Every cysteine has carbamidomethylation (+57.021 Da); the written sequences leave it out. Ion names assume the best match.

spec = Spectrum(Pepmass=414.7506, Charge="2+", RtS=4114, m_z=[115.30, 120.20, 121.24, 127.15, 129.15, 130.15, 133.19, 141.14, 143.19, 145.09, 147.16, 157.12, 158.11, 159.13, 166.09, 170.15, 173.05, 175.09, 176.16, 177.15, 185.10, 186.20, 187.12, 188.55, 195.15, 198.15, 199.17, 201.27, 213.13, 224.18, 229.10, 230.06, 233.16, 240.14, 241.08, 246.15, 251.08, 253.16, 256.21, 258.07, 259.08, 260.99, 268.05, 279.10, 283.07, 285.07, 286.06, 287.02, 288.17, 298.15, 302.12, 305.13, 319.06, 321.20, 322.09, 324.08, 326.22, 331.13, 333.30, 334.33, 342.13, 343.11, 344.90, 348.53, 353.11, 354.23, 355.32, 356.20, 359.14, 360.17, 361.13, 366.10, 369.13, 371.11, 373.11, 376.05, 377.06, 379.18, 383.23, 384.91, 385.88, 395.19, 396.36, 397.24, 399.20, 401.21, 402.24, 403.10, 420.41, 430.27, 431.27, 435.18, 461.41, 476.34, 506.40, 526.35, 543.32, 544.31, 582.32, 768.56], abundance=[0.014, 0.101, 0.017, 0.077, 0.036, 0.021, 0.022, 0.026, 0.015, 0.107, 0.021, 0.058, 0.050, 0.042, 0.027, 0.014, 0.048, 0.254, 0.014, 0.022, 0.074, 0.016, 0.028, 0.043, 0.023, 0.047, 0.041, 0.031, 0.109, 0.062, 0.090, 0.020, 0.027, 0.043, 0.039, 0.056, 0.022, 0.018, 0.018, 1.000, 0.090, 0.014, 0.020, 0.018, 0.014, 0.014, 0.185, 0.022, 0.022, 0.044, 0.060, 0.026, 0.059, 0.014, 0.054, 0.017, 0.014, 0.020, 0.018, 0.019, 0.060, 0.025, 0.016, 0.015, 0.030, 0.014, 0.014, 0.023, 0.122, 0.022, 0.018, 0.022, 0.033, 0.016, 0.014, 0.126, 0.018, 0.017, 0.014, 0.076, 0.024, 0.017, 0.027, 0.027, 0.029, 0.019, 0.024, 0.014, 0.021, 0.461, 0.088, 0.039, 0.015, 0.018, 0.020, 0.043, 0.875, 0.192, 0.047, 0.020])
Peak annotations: a3 at 258.07; y5 at 543.32; y4 at 430.27; y1 at 175.09; y5 iso1 at 544.31; b3 at 286.06; y3 at 359.14; b2 at 229.10; y4 iso1 at 431.27; y1-H2O at 157.12; y2 at 246.15; y5-NH3 at 526.35; b4 at 399.20; y3 iso1 at 360.17; b3-H2O at 268.05
Proposed sequence: DLGLALAR
Reliability: toss-up
Competing matches: DIGLALAR - toss-up; GLDLAAIR - long shot
Neutral mass: 827.487 Da

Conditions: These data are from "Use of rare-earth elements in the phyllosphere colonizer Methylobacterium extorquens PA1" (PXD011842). The sample was obtained from Methylorubrum extorquens PA1. Sample conditions: strain: PA1; material: bacterial cells. Cleaved with trypsin. The spectra come from Orbitrap Fusion, and fragmentation was by HCD. The fragment scans are low resolution (about ±0.5 m/z).